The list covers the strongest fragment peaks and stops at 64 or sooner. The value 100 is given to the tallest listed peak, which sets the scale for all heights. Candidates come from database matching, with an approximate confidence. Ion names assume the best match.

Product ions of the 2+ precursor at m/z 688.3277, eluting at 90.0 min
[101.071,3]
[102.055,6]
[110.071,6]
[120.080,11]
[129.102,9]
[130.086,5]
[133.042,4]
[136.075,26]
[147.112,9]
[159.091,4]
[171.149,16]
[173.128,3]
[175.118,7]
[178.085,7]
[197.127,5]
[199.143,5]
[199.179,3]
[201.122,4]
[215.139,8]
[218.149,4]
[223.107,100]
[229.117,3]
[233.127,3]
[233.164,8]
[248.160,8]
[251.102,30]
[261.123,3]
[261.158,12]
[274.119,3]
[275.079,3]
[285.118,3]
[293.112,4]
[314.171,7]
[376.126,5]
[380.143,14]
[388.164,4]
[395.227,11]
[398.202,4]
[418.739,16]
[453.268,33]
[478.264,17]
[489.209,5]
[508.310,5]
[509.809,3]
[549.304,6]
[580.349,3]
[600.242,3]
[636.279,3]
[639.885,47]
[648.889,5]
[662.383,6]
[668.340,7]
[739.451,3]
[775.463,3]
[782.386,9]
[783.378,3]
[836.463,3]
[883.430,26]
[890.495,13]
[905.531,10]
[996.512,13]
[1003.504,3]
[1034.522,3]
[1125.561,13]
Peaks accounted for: 223.11 a2, 251.10 b2, 883.43 y7, 136.08 immonium Y, 380.14 b3, 996.51 y8, 1125.56 y9, 261.16 internal-LF, 120.08 immonium F, 395.23 y3, 782.39 y6, 147.11 y1, 129.10 y1-H2O, 215.14 internal-IT, 233.16 internal-LF-CO, 248.16 y2, 668.34 y5, 102.06 immonium E, 508.31 y4, 489.21 internal-ITNC(cam), 197.13 internal-IT-H2O, 130.09 y1-NH3, 376.13 internal-TNC(cam), 388.16 internal-NC(cam)L, 293.11 internal-YE, 133.04 immonium C(cam), 275.08 internal-NC(cam), 274.12 internal-C(cam)L
ID: SYEITNC(cam)LFTK (0.90)
Elemental formula: C61H94N14O20S
Mass error: -5.9 ppm
Share of listed intensity explained: 57%
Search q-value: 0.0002
Precursor neutral mass: 1374.641 Da
Stretches of unproven order: S1-Y2

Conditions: This one is from Mytilus edulis. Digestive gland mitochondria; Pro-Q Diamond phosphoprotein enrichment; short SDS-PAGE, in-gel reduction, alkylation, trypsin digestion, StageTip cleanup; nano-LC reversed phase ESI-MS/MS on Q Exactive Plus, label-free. The sample: material: digestive gland mitochondria; extract: phosphoprotein enrichment; treatment: hypoxia-reoxygenation (10 min anoxia, 15 min reoxygenation). Digestion of the proteins employed trypsin.